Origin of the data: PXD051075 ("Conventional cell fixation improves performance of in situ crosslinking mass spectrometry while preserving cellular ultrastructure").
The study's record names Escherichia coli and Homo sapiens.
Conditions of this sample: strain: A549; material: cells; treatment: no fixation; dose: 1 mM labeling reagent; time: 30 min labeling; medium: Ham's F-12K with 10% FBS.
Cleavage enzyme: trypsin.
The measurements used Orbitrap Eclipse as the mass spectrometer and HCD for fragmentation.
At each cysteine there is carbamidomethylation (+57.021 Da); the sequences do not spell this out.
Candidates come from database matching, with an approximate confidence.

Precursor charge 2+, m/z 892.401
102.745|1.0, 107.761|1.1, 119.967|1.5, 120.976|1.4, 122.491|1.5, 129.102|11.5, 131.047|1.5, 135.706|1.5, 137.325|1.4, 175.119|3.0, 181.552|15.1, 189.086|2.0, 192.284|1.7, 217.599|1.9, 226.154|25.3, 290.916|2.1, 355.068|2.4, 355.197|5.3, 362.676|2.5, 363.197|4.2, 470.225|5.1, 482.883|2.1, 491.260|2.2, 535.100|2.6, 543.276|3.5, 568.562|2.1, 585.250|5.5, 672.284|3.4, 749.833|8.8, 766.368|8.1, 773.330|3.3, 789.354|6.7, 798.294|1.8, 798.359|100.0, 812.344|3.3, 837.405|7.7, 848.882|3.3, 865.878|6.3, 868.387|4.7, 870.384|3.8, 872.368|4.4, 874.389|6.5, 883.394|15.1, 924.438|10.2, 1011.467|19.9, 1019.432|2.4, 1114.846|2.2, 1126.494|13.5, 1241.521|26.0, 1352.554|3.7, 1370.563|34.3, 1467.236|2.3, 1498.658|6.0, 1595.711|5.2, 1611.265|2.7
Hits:
  STPKEDDSSASTSQSTR, secure
Molecular formula: C68H114N22O34
Calculated monoisotopic mass: 1782.7868 Da
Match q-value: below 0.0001
Measured neutral mass: 1782.787 Da
Order taken from the database: S11-S13, S15-T16
Peak assignments:
175.119 → y1
189.086 → b2
226.154 → internal PK
355.197 → internal PKE
363.197 → y3
470.225 → internal PKED
491.260 → y4
543.276 → b5
585.250 → internal PKEDD
672.284 → internal PKEDDS
749.833 → y14^2
766.368 → y7
773.330 → b7
789.354 → y15-H2O^2
798.359 → y15^2
837.405 → y8
848.882 → y16^2
883.394 → precursor-H2O^2
924.438 → y9
1011.467 → y10
1126.494 → y11
1241.521 → y12
1352.554 → y13-H2O
1370.563 → y13
1498.658 → y14
1595.711 → y15